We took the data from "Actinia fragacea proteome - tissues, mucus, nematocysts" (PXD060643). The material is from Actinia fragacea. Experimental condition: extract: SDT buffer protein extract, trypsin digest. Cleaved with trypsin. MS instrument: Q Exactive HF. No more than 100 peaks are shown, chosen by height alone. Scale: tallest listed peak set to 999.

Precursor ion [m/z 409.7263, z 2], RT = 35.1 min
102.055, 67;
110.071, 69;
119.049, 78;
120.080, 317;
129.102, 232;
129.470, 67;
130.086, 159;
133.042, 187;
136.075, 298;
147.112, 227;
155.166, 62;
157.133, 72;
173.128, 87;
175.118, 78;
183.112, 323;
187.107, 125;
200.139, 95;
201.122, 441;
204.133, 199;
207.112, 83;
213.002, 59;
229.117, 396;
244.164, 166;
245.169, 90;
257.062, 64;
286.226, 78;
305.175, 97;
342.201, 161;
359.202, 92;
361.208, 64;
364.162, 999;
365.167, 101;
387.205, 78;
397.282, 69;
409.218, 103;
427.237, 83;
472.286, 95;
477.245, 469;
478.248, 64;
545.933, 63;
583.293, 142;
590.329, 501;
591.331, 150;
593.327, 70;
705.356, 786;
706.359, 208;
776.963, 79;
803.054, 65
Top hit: LDLLC[Carbamidomethyl]GK
P(correct): 99%
Formula: C35H63N9O11S
Calculated monoisotopic mass: 817.4368 Da
Precursor error: +1.6 ppm
Backbone bonds with an ion: 6 of 6
Order taken from the database: none
Fragment matches: 129.10 -> y1-H2O | 130.09 -> y1-NH3 | 133.04 -> imm C(cam) | 147.11 -> y1 | 187.11 -> y2-NH3 | 201.12 -> a2 | 204.13 -> y2 | 229.12 -> b2 | 342.20 -> b3 | 364.16 -> y3 | 365.17 -> y3 iso1 | 387.21 -> int LLC[Carbamidomethyl] | 477.25 -> y4 | 478.25 -> y4 iso1 | 590.33 -> y5 | 591.33 -> y5 iso1 | 705.36 -> y6 | 706.36 -> y6 iso1